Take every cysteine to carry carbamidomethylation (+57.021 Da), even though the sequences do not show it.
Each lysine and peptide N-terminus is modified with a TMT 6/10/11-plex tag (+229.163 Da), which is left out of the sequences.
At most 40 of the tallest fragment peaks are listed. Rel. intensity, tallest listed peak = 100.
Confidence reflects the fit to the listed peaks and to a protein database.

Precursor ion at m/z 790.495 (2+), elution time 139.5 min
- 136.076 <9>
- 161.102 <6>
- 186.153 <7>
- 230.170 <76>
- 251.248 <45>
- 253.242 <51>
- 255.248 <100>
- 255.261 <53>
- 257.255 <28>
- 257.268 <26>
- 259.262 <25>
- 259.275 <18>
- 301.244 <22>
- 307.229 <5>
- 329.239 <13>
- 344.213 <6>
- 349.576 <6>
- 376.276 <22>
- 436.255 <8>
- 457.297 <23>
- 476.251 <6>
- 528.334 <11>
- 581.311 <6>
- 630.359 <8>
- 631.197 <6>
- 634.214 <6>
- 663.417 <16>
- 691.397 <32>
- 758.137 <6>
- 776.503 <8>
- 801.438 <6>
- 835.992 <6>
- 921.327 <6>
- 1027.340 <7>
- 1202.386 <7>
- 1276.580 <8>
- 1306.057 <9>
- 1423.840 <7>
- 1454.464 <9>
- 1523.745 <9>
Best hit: VQAYIISSLK, very high, 99%
Share of listed intensity explained: 33%
Protein: EH domain-containing protein 1 (A0A3Q2CW28)
Location: 301-310
Taxon: Cyprinodon variegatus
Peak labels: immonium Y = 136.076, intact tag = 230.170, a1 = 301.244, b1 = 329.239, y1 = 376.276, b2 = 457.297, int QAYI = 476.251, b3 = 528.334, y4 = 663.417, b4 = 691.397, y5 = 776.503

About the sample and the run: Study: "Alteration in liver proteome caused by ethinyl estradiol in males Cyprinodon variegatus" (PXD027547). Sample organism: Cyprinodon variegatus. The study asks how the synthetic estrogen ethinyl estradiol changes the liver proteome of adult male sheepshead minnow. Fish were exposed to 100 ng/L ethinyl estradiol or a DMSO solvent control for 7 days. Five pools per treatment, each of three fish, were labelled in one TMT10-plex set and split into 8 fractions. The protein sample was treated with trypsin for digestion. The measurements were made on LTQ Orbitrap Elite.